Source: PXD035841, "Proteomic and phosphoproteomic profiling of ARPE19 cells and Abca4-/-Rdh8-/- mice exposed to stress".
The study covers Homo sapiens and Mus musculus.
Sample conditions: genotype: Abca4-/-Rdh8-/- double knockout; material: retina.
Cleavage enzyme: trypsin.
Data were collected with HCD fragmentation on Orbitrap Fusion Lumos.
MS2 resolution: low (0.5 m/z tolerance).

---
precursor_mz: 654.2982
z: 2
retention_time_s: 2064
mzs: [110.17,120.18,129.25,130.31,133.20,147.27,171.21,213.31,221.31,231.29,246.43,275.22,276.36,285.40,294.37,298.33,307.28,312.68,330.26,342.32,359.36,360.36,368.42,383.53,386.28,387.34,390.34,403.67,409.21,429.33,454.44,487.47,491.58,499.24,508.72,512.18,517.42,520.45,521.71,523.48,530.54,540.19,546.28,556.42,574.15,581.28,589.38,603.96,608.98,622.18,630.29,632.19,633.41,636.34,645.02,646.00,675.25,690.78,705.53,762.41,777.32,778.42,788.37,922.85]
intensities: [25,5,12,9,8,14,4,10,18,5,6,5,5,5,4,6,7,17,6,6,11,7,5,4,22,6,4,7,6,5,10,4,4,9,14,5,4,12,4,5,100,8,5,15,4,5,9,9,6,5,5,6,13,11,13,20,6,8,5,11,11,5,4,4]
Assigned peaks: immonium H (110.17) | immonium F (120.18) | y1-H2O (129.25) | y1 (147.27) | a2 (221.31) | b2-H2O (231.29) | y3-H2O (342.32) | b3 (386.28) | b3 isotope (387.34) | y4 (520.45) | y8^2+ (530.54) | b4 (546.28) | y9^2+ (603.96) | y5 (633.41) | b5 (675.25) | y6 (762.41) | b6 (788.37)
Ranked matches: {"TFHC[Carbamidomethyl]EIC[Carbamidomethyl]NVK": "almost certain"}
Modified residues: carbamidomethylation on C4 and carbamidomethylation on C7
Monoisotopic mass: 1306.5798 Da
Precursor error: +1.5 ppm
Matched intensity: 44%
Cleavages seen: 7 of 9
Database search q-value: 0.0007
Observed mass: 1306.582 Da
Residues whose order the peaks leave open: C7-V9